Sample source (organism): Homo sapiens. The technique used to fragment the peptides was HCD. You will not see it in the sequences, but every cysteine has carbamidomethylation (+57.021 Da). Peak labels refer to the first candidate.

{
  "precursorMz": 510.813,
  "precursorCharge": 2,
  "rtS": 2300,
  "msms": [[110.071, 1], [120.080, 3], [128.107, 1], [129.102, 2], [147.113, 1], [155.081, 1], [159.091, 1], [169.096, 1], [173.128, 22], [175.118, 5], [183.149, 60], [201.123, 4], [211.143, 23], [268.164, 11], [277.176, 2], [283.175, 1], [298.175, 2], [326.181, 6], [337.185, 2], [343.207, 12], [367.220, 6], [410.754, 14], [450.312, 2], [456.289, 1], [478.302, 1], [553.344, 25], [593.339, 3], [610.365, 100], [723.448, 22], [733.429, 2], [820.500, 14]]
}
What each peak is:
| m/z | ion |
|---|---|
| 175.12 | y1 |
| 343.21 | y3 |
| 456.29 | y4 |
| 553.34 | y5 |
| 277.18 | y5(2+) |
| 610.37 | y6 |
| 723.45 | y7 |
| 820.50 | y8 |
| 410.75 | y8(2+) |
| 201.12 | b2 |
| 298.18 | b3 |
| 326.18 | y3-NH3 |
| 593.34 | y6-NH3 |
| 173.13 | a2 |
| 155.08 | int GP |
| 169.10 | int PA |
| 183.15 | int IP-CO |
| 211.14 | int IP |
| 268.16 | int PLG |
| 478.30 | int PLGPI |
Interpretation: SIPLGPIPAR (prob. 99%)
Modifications: none | Elemental formula: C47H81N13O12 | Matched intensity: 93% | Bonds covered: 7 of 9 | Protein: Interleukin-13 receptor subunit alpha-2 (IL13RA2, Q14627) | Organism: Homo sapiens | Order not shown by the fragments: S1-I2, P8-A9